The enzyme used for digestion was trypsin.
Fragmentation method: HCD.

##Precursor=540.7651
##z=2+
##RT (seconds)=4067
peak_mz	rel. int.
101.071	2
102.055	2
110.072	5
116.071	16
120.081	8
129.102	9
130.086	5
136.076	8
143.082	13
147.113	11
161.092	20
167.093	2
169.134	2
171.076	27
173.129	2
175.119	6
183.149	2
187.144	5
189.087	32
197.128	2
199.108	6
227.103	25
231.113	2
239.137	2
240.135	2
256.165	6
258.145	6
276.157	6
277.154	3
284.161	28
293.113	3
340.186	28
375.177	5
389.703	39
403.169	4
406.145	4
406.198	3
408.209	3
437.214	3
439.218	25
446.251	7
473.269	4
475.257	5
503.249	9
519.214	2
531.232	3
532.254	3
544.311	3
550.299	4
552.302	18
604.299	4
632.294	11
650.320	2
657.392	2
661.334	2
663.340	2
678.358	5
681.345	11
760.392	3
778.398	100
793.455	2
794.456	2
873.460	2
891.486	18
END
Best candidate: (pyro)-QPGHQLFDR (0.90)
Formula: C48H69N15O14
Share of listed intensity explained: 8%
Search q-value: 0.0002
Stretches of unproven order: Q1-G3, F7-D8
Interpreted peaks: y1 +R (175.12), y3 +FD (437.21), y4 +L (550.30), y5 +Q (678.36), y6 2+ +H (408.21), b4 (403.17), b5 +Q (531.23), y5-NH3 (661.33), a4 (375.18), precursor-NH3 2+ (532.25), Q immonium (101.07), H immonium (110.07), F immonium (120.08)